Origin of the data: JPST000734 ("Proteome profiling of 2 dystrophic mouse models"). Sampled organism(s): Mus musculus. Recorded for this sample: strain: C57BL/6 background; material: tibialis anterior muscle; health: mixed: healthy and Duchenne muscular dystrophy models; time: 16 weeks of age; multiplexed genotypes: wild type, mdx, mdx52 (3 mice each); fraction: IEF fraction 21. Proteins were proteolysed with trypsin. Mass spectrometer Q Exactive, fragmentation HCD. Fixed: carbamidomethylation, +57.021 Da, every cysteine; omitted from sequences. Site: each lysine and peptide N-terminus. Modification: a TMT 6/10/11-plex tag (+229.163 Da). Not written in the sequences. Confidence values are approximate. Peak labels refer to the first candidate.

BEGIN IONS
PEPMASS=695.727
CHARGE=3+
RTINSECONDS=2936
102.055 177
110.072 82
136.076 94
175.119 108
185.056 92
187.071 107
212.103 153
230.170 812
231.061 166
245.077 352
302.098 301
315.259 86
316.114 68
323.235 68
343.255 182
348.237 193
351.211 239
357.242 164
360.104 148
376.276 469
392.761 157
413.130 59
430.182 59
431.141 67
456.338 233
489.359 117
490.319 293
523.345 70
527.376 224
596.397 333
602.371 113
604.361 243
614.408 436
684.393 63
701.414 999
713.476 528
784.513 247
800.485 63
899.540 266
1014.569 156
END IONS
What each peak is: {"376.276": "y(1)", "490.319": "y(2)", "604.361": "y(3)", "701.414": "y(4)", "351.211": "y(4)²⁺", "800.485": "y(5)", "343.255": "b(1)", "456.338": "b(2)", "527.376": "b(3)", "614.408": "b(4)", "713.476": "b(5)", "784.513": "b(6)", "899.540": "b(7)", "1014.569": "b(8)", "684.393": "y(4)-NH3", "596.397": "b(4)-H2O", "315.259": "a(1)", "187.071": "internal AD", "212.103": "internal PN", "231.061": "internal DD", "245.077": "internal DE", "302.098": "internal ADD", "316.114": "internal DEA", "360.104": "internal DDE", "431.141": "internal ADDE", "102.055": "Imm-E", "230.170": "tag ion"}
Peptide: LIASVADDEAAVPNNK
Certainty: confident, 99%
Modifications: only the fixed ones; Formula: C85[13C]8H155N21[15N]2O30; Theoretical neutral mass: 2084.1519 Da; Taxon: Mus musculus; Measured neutral mass: 2084.159 Da